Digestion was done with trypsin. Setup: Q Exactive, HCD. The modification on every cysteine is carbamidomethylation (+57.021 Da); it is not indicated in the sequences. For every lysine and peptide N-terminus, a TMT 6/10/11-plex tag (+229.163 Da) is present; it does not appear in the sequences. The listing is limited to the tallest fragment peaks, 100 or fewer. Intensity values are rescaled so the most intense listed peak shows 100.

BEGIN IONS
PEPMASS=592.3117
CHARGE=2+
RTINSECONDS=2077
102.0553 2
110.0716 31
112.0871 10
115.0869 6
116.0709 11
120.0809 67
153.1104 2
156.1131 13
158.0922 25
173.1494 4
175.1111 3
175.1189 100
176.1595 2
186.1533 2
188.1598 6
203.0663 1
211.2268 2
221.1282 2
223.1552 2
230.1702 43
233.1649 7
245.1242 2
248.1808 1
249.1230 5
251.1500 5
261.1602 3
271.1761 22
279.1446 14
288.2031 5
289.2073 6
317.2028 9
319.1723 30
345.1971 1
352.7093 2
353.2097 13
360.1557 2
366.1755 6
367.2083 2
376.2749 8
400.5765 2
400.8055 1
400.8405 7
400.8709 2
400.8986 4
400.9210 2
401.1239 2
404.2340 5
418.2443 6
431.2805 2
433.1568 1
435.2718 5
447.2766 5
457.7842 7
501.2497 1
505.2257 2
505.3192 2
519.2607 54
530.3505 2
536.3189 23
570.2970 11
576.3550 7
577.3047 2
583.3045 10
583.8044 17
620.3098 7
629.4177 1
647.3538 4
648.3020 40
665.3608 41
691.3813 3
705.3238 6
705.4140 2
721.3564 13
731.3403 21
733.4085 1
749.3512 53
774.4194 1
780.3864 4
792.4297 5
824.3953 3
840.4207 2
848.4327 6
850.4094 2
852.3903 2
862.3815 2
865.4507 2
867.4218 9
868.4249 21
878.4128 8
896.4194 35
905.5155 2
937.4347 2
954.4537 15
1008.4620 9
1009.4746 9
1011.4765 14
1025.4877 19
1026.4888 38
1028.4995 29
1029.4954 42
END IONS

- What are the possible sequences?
  SSDETFLR - 99%

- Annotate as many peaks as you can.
  175.1189 = y1, 288.2031 = y2, 435.2718 = y3, 536.3189 = y4, 665.3608 = y5, 780.3864 = y6, 867.4218 = y7, 317.2028 = b1, 404.2340 = b2, 519.2607 = b3, 648.3020 = b4, 749.3512 = b5, 896.4194 = b6, 158.0922 = y1-NH3, 271.1761 = y2-NH3, 418.2443 = y3-NH3, 647.3538 = y5-H2O, 501.2497 = b3-H2O, 731.3403 = b5-H2O, 878.4128 = b6-H2O, 289.2073 = a1, 620.3098 = a4, 721.3564 = a5, 868.4249 = a6, 583.3045 = parent-H2O++, 203.0663 = int(SD), 221.1282 = int(TF-CO), 233.1649 = int(FL-CO), 249.1230 = int(TF), 261.1602 = int(FL), 433.1568 = int(SDET), 102.0553 = Imm-E, 112.0871 = Imm-R-NH3, 120.0809 = Imm-F, 230.1702 = cleaved tag